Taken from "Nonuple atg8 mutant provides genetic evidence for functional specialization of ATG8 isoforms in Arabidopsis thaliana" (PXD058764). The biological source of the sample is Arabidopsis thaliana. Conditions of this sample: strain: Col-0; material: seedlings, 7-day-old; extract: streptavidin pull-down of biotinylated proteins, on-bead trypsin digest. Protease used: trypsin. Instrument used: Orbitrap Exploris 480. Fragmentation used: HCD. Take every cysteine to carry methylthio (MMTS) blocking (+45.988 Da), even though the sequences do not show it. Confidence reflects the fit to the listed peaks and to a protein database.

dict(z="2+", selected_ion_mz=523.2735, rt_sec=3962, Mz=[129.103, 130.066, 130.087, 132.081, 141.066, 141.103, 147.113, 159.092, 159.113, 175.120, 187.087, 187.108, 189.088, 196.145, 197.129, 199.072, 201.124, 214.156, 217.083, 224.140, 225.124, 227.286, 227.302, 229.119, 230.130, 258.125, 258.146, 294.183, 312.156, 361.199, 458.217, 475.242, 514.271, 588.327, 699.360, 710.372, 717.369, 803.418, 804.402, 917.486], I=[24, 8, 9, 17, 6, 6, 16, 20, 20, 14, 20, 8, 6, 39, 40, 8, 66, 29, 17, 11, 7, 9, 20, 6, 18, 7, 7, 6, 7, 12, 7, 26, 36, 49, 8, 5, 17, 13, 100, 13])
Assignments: 175.120 y1 | 361.199 y2 | 475.242 y3 | 588.327 y4 | 717.369 y5 | 804.402 y6 | 917.486 y7 | 699.360 y5-18 | 224.140 b2-18 | 225.124 b2-17 | 312.156 b3-17 | 214.156 a2 | 514.271 prec-18^2+ | 189.088 internal SE-28 | 199.072 internal SE-18 | 201.124 internal LS | 217.083 internal SE | 159.092 immonium W
Assignment: QLSELNWR
Confidence: 99%
Calculated monoisotopic mass: 1044.5352 Da
Precursor error: -2.7 ppm
Share of listed intensity explained: 59%
Measured neutral mass: 1044.532 Da
Order not shown by the fragments: none